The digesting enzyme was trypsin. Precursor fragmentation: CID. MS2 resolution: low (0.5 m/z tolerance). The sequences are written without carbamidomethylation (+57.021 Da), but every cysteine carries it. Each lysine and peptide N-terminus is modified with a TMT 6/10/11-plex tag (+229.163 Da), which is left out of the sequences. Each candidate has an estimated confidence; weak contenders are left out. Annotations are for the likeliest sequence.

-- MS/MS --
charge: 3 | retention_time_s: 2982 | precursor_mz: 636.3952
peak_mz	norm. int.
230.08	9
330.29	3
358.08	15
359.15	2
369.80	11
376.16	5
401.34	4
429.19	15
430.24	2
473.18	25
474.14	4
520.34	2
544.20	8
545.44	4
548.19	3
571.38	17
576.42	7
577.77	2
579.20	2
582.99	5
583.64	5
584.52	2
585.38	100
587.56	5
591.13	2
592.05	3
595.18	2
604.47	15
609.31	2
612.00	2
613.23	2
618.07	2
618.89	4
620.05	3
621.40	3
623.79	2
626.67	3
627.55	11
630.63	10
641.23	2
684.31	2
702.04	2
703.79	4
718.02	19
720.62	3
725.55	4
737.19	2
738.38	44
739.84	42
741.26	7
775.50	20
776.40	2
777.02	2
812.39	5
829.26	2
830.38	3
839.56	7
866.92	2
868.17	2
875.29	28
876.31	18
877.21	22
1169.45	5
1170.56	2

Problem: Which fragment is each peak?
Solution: b_1 at 358.08 | b_1 iso1 at 359.15 | y_5^2+ at 369.80 | y_1 at 376.16 | b_2 at 429.19 | b_2 iso1 at 430.24 | y_2 at 473.18 | y_2 iso1 at 474.14 | y_3 at 544.20 | y_6^2+ at 548.19 | b_7^2+ at 585.38 | y_8^2+ at 627.55 | parent-H2O^3+ at 630.63 | y_4 at 641.23 | b_10^2+ at 718.02 | y_5 at 738.38 | y_10^2+ at 739.84 | y_11^2+ at 775.50 | b_6 at 812.39 | b_7 at 1169.45 | b_7 iso1 at 1170.56

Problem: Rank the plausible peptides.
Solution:
1. QAPQASKPPAPK (99%)

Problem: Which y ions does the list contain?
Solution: y1, y2, y3, y4, y5, y6, y8, y10 and y11.

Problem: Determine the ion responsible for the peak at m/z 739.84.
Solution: At m/z 739.84: y_10^2+, corresponding to the last 10 residues (PQASKPPAPK), charge 2+.

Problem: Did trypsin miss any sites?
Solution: Missed sites: 0.

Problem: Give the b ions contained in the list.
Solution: b1, b2, b6, b7 and b10.